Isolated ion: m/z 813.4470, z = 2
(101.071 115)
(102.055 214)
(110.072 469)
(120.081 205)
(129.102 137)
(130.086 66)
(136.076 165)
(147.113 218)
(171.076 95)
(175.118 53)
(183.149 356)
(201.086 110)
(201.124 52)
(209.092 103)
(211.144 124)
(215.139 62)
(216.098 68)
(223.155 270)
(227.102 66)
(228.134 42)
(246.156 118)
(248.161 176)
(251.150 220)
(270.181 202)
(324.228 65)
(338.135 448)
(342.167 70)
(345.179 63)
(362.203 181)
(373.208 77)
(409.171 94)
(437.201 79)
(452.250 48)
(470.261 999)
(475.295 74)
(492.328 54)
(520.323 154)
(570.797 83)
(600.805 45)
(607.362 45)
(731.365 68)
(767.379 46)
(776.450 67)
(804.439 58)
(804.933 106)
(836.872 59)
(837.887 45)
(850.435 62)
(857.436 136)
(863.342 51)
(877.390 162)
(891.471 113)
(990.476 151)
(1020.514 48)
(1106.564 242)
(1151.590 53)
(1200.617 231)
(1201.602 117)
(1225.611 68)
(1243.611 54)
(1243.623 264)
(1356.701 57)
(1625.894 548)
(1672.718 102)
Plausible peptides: {"VGLLHSQN(deam)TSLINTK": "50%", "VGLLHSQN(deam)TSLLNTK": "50%"}
Matched peaks (best match): 147.113 y1 | 248.161 y2 | 362.203 y3 | 475.295 y4 | 776.450 y7 | 891.471 y8 | 1106.564 y10 | 1243.623 y11 | 1356.701 y12 | 270.181 b3 | 520.323 b5 | 607.362 b6 | 850.435 b8 | 1151.590 b11 | 130.086 y1-17 | 345.179 y3-17 | 1225.611 y11-18 | 1020.514 b10-18 | 129.102 a2 | 492.328 a5 | 804.439 p-18^2 | 804.933 p-17^2 | 101.071 Q immonium | 110.072 H immonium

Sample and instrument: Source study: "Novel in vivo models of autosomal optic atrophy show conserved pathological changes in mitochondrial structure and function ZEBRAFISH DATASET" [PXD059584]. Organism: Danio rerio. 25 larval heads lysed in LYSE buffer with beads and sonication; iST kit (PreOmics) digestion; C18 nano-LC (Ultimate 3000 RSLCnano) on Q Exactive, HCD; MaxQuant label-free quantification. Recorded for this sample: material: larval heads. Proteins were digested with trypsin. These spectra were measured on Q Exactive. Fragments with a clear isotope pattern were recalculated as singly charged ions.